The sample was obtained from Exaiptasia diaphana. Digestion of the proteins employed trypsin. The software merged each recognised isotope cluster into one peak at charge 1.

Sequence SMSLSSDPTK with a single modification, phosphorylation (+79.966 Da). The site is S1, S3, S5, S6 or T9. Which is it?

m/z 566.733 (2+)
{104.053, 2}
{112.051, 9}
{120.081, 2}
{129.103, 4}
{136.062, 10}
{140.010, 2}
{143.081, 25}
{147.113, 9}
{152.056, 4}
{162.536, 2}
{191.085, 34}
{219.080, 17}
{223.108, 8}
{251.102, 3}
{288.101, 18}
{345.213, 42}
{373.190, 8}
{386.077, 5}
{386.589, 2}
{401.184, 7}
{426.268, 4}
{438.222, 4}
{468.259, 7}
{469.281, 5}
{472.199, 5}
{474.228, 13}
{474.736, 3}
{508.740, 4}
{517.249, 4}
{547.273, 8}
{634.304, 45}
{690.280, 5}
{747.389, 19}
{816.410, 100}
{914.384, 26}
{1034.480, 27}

The modification is located at S3, i.e. SMS[+79.9663]LSSDPTK. Checked against b2 at 219.080 and y8 at 914.384: S3 fits, no fit for S1. The signal assigned to b3 at 386.077, y6 at 634.304 and y7 at 747.389 is compatible with S3 and not with S5. Supporting ion data: y5 at 547.273, y6 at 634.304 and y7 at 747.389. Fit: S3, not S6.

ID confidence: 99%
Interpreted peaks:
816.410 y8-H3PO4
634.304 y6
345.213 y3
191.085 a2
914.384 y8
747.389 y7
288.101 b3-H3PO4
219.080 b2
474.228 y9-H3PO4++
147.113 y1
547.273 y5
401.184 b4-H3PO4
690.280 b7-H3PO4
386.077 b3
129.103 y1-H2O
104.053 imm M